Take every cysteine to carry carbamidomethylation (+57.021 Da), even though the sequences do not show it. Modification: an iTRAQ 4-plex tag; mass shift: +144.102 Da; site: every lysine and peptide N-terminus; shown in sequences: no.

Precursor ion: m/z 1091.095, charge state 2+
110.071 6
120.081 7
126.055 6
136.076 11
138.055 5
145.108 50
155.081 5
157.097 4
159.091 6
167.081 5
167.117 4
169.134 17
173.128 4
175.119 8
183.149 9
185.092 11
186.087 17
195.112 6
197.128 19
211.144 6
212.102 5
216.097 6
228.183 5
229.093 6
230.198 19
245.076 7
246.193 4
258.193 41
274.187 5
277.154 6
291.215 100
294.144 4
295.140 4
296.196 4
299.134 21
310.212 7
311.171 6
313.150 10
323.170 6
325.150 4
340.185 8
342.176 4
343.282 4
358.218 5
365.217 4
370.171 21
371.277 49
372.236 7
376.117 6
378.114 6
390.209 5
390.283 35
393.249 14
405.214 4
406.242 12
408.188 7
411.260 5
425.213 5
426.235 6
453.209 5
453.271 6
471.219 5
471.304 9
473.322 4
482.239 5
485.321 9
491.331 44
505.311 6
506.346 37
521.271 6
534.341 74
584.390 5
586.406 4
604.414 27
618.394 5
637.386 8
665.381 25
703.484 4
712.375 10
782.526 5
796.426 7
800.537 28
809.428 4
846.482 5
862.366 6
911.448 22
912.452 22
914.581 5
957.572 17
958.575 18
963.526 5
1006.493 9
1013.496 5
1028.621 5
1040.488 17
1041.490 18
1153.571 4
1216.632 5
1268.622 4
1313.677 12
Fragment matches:
y(1) +K 291.215
y(2) +V 390.283
y(3) +T 491.331
y(4) +L 604.414
y(5) +V 703.484
y(6) +P 800.537
y(7) +N 914.581
y(8) +N 1028.621
b(1) +I 258.193
b(2) +L 371.277
b(3) +Y 534.341
b(4) +M 665.381
b(5) +M 796.426
b(6) +D 911.448
b(7) +E 1040.488
b(8) +I 1153.571
y(1)-NH3 274.187
y(3)-H2O 473.322
y(4)-H2O 586.406
y(6)-H2O 782.526
a(1) 230.198
a(2) 343.282
a(3) 506.346
a(4) 637.386
PV-CO internal 169.134
PV internal 197.128
NP internal 212.102
NN internal 229.093
DE internal 245.076
LY internal 277.154
PVL internal 310.212
NPV internal 311.171
INN internal 342.176
MDE internal 376.117
MMD internal 378.114
PVLT internal 411.260
NNPV internal 425.213
EINN internal 471.219
Y immonium 136.076
cleaved tag 145.108
b(6) isotope 912.452
b(7) isotope 1041.490
Top candidate: ILYMMDEINNPVLTVK, probability 99%
Modifications: only the fixed ones
Elemental formula: C93[13C]6H165N21[15N]2O27S2
Calculated mass: 2180.1829 Da
Intensity explained: 65%

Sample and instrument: Organism: Mus musculus. The sample: material: sperm; itraq mix: Cmtm4 knockout and wild type. Enzyme: trypsin. The instrument was Q Exactive.